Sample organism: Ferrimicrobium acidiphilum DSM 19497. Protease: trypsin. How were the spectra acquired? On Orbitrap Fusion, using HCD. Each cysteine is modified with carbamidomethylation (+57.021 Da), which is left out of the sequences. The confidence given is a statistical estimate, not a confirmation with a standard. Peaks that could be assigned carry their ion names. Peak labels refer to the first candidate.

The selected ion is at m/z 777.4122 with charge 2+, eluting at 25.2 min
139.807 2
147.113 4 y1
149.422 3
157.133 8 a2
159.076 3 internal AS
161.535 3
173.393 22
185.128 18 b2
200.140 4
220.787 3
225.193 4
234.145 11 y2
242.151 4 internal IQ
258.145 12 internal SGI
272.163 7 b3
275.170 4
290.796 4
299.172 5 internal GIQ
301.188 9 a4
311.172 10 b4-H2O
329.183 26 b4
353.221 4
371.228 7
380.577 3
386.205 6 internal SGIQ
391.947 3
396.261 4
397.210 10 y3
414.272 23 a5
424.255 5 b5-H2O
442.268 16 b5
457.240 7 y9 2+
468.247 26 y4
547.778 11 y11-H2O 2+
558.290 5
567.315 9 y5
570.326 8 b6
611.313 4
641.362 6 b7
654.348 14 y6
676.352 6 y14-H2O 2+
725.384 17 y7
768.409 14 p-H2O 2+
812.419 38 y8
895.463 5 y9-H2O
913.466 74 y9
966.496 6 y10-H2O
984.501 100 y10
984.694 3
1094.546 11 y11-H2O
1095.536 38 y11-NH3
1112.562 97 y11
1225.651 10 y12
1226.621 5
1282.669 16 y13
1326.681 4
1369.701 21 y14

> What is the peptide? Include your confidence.
LASGIQATSASVAYSK [confident, 99%]